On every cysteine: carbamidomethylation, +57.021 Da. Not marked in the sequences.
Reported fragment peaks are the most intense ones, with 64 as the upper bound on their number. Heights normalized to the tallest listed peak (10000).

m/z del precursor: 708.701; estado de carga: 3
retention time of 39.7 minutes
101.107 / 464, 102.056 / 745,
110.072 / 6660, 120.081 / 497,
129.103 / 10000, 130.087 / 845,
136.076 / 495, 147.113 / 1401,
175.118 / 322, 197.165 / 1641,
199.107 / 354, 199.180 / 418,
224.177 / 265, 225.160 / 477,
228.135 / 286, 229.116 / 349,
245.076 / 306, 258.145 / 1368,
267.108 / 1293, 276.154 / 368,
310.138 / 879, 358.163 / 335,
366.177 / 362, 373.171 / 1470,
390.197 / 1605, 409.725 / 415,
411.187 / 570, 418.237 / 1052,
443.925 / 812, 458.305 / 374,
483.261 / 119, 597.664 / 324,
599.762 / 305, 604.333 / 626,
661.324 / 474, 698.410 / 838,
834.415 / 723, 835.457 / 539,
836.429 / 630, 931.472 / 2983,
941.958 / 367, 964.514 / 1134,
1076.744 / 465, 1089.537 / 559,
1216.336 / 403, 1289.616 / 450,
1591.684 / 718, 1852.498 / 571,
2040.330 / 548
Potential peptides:
- KLIDEVHEAGTPTETLNEK | 0.99
Formula: C91H150N24O34; Calculated monoisotopic mass: 2123.0746 Da; Intensity explained: 78%; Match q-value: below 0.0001; Observed mass: 2123.081 Da
Matched peaks: {"129.103": "y1-18", "110.072": "imm(H)", "931.472": "y8", "390.197": "y3", "373.171": "y3-17", "147.113": "y1", "258.145": "y2-18", "267.108": "int HE", "964.514": "b8", "418.237": "b7^2+", "130.087": "y1-17", "698.410": "b6", "102.056": "imm(E)", "834.415": "y7", "604.333": "y5", "1089.537": "y10", "835.457": "b7", "225.160": "b2-17", "101.107": "a1", "1289.616": "y12", "409.725": "b7-17^2+", "276.154": "y2", "941.958": "y17^2+", "366.177": "int EVH", "199.107": "int TP", "229.116": "int ID", "245.076": "int DE", "228.135": "int LN", "224.177": "b2-18"}

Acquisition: Conditions of this sample: material: cell pellet. Proteins were cut into peptides with trypsin. Instrument for these spectra: Q Exactive.